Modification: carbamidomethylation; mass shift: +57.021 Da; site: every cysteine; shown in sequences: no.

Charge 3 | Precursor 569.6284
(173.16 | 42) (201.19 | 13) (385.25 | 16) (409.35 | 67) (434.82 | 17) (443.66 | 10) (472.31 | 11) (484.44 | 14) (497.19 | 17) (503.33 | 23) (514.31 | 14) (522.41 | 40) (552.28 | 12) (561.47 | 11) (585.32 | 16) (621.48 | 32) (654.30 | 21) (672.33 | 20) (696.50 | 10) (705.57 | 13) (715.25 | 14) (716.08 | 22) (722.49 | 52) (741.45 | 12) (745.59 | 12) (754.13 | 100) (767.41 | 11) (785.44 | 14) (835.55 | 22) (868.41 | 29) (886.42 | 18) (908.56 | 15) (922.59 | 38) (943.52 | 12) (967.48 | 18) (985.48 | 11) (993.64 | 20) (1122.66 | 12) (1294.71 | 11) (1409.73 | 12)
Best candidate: TVPDGDEASLTVLPHR (99%)
Modifications: none; Monoisotopic mass: 1705.8635 Da; Mass error: -0.1 ppm; Share of listed intensity explained: 70%; Bond coverage: 11 of 15; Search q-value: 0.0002
Assignments: 173.16 -> a2, 201.19 -> b2, 385.25 -> a4, 409.35 -> y3, 484.44 -> b10-H2O++, 497.19 -> y9++ or y14-H2O+++, 503.33 -> y14+++, 522.41 -> y4, 585.32 -> b6, 621.48 -> y5, 696.50 -> y13-H2O++, 705.57 -> y13++, 722.49 -> y6, 754.13 -> y14++, 785.44 -> b8, 835.55 -> y7, 922.59 -> y8, 967.48 -> b10-H2O, 985.48 -> b10, 993.64 -> y9, 1122.66 -> y10, 1294.71 -> y12, 1409.73 -> y13

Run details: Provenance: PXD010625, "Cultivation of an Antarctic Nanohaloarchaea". The sample: run type: fraction series; organism: Candidatus Nanohaloarchaeum antarcticus with Halorubrum lacusprofundi (enrichment co-culture); material: cells (whole cell protein extract); extract: SDS-PAGE gel slice, in-gel trypsin digest; fraction: gel slice 52-95 kDa. Digest: trypsin. The instrument used was Orbitrap Fusion Lumos. The fragment scans are low resolution (about ±0.5 m/z).